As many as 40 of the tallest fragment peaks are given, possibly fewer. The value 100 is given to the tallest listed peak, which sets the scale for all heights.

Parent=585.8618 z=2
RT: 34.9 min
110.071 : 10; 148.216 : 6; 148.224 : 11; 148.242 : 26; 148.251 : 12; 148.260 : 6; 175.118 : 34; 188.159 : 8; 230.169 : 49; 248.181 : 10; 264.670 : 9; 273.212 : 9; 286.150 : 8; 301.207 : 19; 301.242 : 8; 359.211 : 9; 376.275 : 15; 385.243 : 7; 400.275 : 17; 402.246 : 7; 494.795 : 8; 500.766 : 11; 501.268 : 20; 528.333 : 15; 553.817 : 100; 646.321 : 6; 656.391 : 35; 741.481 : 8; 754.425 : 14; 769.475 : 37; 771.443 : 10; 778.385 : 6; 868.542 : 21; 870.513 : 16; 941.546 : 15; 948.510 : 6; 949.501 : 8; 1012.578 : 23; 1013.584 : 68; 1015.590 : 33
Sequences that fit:
#1 [+229.1629]-AVQQLVQR - near certain
Mods: a TMT 6/10/11-plex tag on the N-terminus
Elemental formula: C48[13C]4H92N15[15N]O14
Error: +0.6 ppm
Intensity explained: 40%
Backbone bonds with an ion: 7 of 7
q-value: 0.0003
Protein: Aminopeptidase P N-terminal domain-containing protein (XPNPEP3, A0ABI8ACG2)
Protein positions: 235-242
Organism: Felis catus
Observed mass: 1169.709 Da
Marked peaks:
- 175.118: y1
- 230.169: tag ion
- 273.212: a1
- 286.150: y2-17
- 301.207: b1
- 400.275: b2
- 402.246: y3
- 528.333: b3
- 656.391: b4
- 741.481: a5
- 754.425: y6-17
- 769.475: b5
- 771.443: y6
- 868.542: b6
- 870.513: y7

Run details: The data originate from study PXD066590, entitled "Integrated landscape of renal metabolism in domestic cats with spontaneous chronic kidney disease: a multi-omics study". This sample is of Felis catus origin. Sample details: material: kidney cortex. Proteins were cut into peptides with trypsin. Mass spectrometer used: Orbitrap Fusion Lumos.